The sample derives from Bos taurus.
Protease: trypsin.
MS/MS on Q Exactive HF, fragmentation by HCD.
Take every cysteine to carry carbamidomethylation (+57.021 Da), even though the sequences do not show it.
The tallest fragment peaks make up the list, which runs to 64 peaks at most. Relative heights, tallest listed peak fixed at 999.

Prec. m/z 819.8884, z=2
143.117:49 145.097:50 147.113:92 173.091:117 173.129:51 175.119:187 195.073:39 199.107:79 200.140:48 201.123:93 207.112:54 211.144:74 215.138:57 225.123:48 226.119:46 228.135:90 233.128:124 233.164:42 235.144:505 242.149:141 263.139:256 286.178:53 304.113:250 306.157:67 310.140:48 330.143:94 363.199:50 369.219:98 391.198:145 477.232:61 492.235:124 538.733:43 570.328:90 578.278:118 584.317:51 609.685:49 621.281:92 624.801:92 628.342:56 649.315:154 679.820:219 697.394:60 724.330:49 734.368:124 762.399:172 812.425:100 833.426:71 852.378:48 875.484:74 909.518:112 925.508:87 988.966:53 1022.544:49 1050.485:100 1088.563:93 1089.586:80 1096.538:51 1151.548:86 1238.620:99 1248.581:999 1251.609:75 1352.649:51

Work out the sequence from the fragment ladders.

For the precursor at m/z 819.8884 in charge state 2+, the neutral mass is 1637.762 Da.

We read the y series from the C-terminus, starting from water plus a proton (19.018):
y1 175.119: +156.101 = R
y2 306.157: +131.038 = M
y3 492.235: +186.078 = W
y4 621.281: +129.046 = E
y5 734.368: +113.087 = L/I
y6 833.426: +99.058 = V
y8 1050.485: +217.059 = maybe C(+57.02) + G; order not shown
y9 1151.548: +101.063 = T
y10 1248.581: +97.033 = P
From the last y ion up to MH+: 390.19 = a gap that this step does not resolve

b fragments, read from the N-terminus, starting with one proton (1.007):
b2 263.139: +262.132 = maybe V + Y; order not shown
b3 391.198: +128.059 = Q

These singly charged ions give only part of the sequence: [262.132]QPT[217.059]VLEWMR. Any L could be I.

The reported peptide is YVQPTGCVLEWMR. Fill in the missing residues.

262.132 = YV (calculated 262.132)
217.059 = GC[Carbamidomethyl] (calculated 217.052)
Total: 1637.769 Da calculated, 1637.762 Da from the precursor.

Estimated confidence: secure, 99%
Peaks accounted for:
mz,ion
175.119,y1
199.107,PT internal
200.140,VQ-CO internal
226.119,QP internal
228.135,VQ internal
235.144,a2
263.139,b2
306.157,y2
363.199,a3
391.198,b3
492.235,y3
621.281,y4
624.801,y10++
679.820,y11-H2O++
734.368,y5
833.426,y6
1050.485,y8
1151.548,y9
1248.581,y10
Apparently also in the isolation window: TALTYYLDITNPPR, 2+, precursor 819.43. Ions: b2 173.091, b3 286.178, y5 584.317, y6 697.394, y7 812.425, y8 925.508